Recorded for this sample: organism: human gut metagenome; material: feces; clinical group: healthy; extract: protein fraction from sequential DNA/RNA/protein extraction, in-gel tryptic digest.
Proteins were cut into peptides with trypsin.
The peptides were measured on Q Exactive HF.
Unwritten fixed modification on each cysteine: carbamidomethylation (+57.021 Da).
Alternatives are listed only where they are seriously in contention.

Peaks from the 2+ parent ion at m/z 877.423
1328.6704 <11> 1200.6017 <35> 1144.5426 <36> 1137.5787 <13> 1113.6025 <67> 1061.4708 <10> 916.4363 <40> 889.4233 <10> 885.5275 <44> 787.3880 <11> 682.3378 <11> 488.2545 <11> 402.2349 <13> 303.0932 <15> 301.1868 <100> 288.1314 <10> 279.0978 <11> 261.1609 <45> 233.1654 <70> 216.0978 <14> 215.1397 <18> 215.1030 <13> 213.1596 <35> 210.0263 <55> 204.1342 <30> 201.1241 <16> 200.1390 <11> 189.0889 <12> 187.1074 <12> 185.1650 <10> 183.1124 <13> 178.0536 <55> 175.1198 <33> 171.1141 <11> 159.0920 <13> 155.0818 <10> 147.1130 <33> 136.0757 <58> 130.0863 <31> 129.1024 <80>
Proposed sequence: LFADYDIEADQATPGK, highly likely, 90%
Modifications: none
Calculated mass: 1752.8206 Da
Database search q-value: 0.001
Observed mass: 1752.831 Da
Assignments: 147.11 y(1)+, 204.13 y(2)+, 301.19 y(3)+, 402.23 y(4)+, 787.39 y(8)+, 916.44 y(9)+, 1144.54 y(11)+, 261.16 b(2)+, 129.10 y(1)-H2O+, 130.09 y(1)-NH3+, 187.11 y(2)-NH3+, 233.17 a(2)+, 155.08 int. PG, 279.10 int. DY, 136.08 Imm-Y